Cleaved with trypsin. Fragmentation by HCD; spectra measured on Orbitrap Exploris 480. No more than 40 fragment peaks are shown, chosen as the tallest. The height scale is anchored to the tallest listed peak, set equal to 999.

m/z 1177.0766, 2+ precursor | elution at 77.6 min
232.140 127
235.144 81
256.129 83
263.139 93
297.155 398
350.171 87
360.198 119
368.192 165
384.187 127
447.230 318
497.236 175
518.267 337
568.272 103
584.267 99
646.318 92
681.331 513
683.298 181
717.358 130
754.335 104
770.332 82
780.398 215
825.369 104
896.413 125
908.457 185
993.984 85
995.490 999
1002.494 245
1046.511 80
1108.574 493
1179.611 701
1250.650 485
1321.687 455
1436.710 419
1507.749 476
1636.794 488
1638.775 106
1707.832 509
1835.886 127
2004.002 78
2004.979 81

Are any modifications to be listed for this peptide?
No.

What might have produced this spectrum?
{"VYSPAQAEADAAAISQVYASQGR": "99%"}

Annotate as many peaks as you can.
232.140 is y2, 360.198 is y3, 681.331 is y6, 780.398 is y7, 908.457 is y8, 995.490 is y9, 1108.574 is y10, 1179.611 is y11, 1250.650 is y12, 1321.687 is y13, 1436.710 is y14, 1507.749 is y15, 1636.794 is y16, 1707.832 is y17, 1002.494 is y20++, 263.139 is b2, 350.171 is b3, 518.267 is b5, 646.318 is b6, 717.358 is b7, 1835.886 is b18, 993.984 is y20-NH3++, 235.144 is a2, 256.129 is SPA internal, 297.155 is PAQ internal, 368.192 is PAQA internal, 384.187 is SPAQ internal, 497.236 is PAQAE internal, 568.272 is PAQAEA internal

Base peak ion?
That's y9 at m/z 995.490, in other words the last 9 residues (SQVYASQGR), charge 1+.

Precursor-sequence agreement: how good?
Theoretical m/z = 1177.0746, thus error = +1.7 ppm.

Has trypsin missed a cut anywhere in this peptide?
No missed cleavages.

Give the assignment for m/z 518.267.
m/z 518.267 is labelled b5, which refers to the first 5 residues (VYSPA), charge 1+.